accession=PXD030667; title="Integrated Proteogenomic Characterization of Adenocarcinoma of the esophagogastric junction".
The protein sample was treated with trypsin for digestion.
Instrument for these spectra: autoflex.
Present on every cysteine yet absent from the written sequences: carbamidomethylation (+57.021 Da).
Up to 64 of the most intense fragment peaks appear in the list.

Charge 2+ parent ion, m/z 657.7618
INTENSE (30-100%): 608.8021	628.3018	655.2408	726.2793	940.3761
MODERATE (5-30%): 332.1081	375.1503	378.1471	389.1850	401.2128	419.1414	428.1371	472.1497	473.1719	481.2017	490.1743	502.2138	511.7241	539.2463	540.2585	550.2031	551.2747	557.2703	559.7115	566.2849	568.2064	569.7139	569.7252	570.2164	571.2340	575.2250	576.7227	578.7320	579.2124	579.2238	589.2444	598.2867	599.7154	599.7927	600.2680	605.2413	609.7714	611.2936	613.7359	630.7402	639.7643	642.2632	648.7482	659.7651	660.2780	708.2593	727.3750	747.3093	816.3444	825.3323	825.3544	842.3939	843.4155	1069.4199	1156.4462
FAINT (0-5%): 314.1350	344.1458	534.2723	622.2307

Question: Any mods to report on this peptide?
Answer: Yes. To be listed: phosphorylation on S9.

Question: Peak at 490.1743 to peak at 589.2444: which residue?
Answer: Delta = 99.0701; match: valine (V) (residue mass 99.0684).

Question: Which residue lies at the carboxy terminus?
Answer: Residue: arginine (R).

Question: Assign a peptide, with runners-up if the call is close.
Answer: ASSEDVASS[Phospho]PER
ID confidence: 0.99
Competing matches: none found

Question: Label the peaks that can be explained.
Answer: 332.1081 -> int SED, 344.1458 -> int EDV, 375.1503 -> b4, 401.2128 -> y3, 419.1414 -> int SSED, 490.1743 -> b5, 550.2031 -> y4-H2O, 557.2703 -> y5-H3PO4, 568.2064 -> y4, 569.7252 -> y10-H2O 2+, 570.2164 -> y10-NH3 2+, 571.2340 -> b6-H2O, 578.7320 -> y10 2+, 589.2444 -> b6, 613.7359 -> y11-NH3 2+, 628.3018 -> y6-H3PO4, 642.2632 -> b7-H2O, 648.7482 -> precursor-H2O 2+, 655.2408 -> y5, 660.2780 -> b7, 708.2593 -> y6-H2O, 726.2793 -> y6, 727.3750 -> y7-H3PO4, 747.3093 -> b8, 816.3444 -> b9-H3PO4, 825.3544 -> y7, 842.3939 -> y8-H3PO4, 940.3761 -> y8, 1069.4199 -> y9, 1156.4462 -> y10